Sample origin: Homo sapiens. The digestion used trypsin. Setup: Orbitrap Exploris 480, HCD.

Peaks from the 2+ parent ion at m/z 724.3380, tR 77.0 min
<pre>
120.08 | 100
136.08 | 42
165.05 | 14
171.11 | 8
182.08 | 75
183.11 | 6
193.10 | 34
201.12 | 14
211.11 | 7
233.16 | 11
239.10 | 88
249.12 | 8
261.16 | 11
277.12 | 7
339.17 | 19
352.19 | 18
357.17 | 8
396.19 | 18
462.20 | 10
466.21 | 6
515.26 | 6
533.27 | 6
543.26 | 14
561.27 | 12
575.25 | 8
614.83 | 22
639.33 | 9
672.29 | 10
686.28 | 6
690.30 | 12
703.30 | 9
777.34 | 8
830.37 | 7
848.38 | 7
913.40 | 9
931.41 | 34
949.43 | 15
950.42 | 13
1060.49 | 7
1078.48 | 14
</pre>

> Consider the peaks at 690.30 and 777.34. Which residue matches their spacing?
Gap: 87.04 | Match: serine (S) | Residue mass: 87.03

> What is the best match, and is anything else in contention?
1. EVQGFESATFLGY (very strong)

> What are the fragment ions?
| m/z | ion |
|---|---|
| 120.08 | F immonium |
| 136.08 | Y immonium |
| 171.11 | LG internal |
| 182.08 | y1 |
| 201.12 | a2 |
| 211.11 | b2-H2O |
| 233.16 | FL-CO internal |
| 239.10 | y2 |
| 249.12 | TF internal |
| 261.16 | FL internal |
| 277.12 | FE internal |
| 339.17 | b3-H2O |
| 352.19 | y3 |
| 357.17 | b3 |
| 396.19 | b4-H2O |
| 462.20 | QGFE internal |
| 533.27 | a5 |
| 543.26 | b5-H2O |
| 561.27 | b5 |
| 672.29 | b6-H2O |
| 690.30 | b6 |
| 777.34 | b7 |
| 830.37 | b8-H2O |
| 848.38 | b8 |
| 931.41 | b9-H2O |
| 1078.48 | b10-H2O |

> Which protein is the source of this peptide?
Gelsolin (GSN, P06396), residues 148 to 160 (shared; other genes: 1).

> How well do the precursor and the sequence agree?
Calculated m/z: 724.3406; error: -3.6 ppm.

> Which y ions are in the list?
y1, y2 and y3.